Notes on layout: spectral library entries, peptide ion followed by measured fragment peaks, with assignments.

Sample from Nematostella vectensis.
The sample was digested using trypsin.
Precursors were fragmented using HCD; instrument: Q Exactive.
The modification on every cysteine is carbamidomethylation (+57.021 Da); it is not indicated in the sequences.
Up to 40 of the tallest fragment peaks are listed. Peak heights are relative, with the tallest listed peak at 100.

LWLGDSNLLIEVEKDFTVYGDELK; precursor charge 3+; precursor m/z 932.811
{255.148, 12}
{260.197, 9} (y2)
{272.175, 80} (a2)
{276.167, 13}
{300.171, 100} (b2)
{405.209, 8}
{487.215, 9}
{518.293, 13}
{555.278, 7}
{561.288, 15} (y5)
{583.273, 9}
{600.301, 10}
{631.379, 14}
{668.359, 6}
{696.356, 7}
{713.381, 8}
{724.352, 22} (y6)
{760.421, 21}
{823.421, 8} (y7)
{824.411, 6}
{873.504, 16}
{924.469, 11} (y8)
{949.490, 7} (y16^2)
{1071.528, 11} (y9)
{1101.622, 10}
{1106.575, 15} (y19^2)
{1164.085, 7} (y20^2)
{1172.646, 7}
{1186.555, 11} (y10)
{1192.599, 62} (y21^2)
{1240.645, 10}
{1249.150, 56} (y22^2)
{1250.595, 12}
{1314.647, 11} (y11)
{1443.690, 17} (y12)
{1542.766, 10} (y13)
{1543.788, 10}
{1671.814, 18} (y14)
{1784.895, 16} (y15)
{1898.943, 6}
Estimated confidence: probable, 90%

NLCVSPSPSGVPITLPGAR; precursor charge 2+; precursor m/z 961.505
{133.043, 21} (imm(C(cam)))
{136.076, 16}
{175.119, 13} (y1)
{200.103, 14}
{200.139, 20} (a2)
{226.155, 44}
{228.134, 27} (b2)
{229.155, 32}
{285.155, 19}
{297.155, 28}
{325.188, 32}
{347.139, 19} (int. CVS)
{357.176, 15}
{388.165, 41} (b3)
{396.224, 60}
{400.230, 41} (y4)
{487.235, 12} (b4)
{495.293, 42}
{511.250, 14}
{565.256, 13}
{574.264, 13} (b5)
{582.288, 63}
{594.371, 15}
{636.333, 14}
{664.331, 34}
{681.356, 100}
{763.399, 14}
{780.426, 45}
{824.499, 57} (y8)
{903.997, 13}
{904.495, 23} (y18^2)
{976.458, 12}
{1096.569, 14}
{1164.675, 26} (y12)
{1225.616, 15}
{1338.702, 15}
{1348.758, 87} (y14)
{1435.791, 52} (y15)
{1466.758, 13}
{1467.753, 44}
Estimated confidence: probable, 90%

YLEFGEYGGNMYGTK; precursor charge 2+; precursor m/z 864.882
{120.081, 24} (imm(F))
{126.055, 16}
{129.102, 44} (y1-H2O)
{130.086, 9} (y1-NH3)
{136.076, 91} (imm(Y))
{147.113, 16} (y1)
{155.081, 10}
{175.120, 19}
{187.071, 14} (int. GE)
{201.123, 11}
{215.139, 10} (int. LE-CO)
{228.134, 11}
{243.134, 16} (int. LE)
{249.160, 100} (a2)
{271.103, 9}
{277.154, 57} (b2)
{305.184, 13} (y3)
{311.172, 10}
{375.134, 15}
{406.198, 33} (b3)
{424.255, 9}
{446.170, 10}
{468.249, 15} (y4)
{566.311, 15}
{571.322, 17}
{684.405, 9}
{827.366, 38} (y8)
{878.468, 9}
{988.550, 14}
{990.429, 42} (y9)
{1020.535, 9}
{1104.542, 11}
{1105.581, 17}
{1119.476, 9} (y10)
{1131.613, 49}
{1176.490, 36} (y11)
{1188.629, 28}
{1323.550, 25} (y12)
{1452.605, 19} (y13)
{1524.781, 11}
Estimated confidence: confident, 99%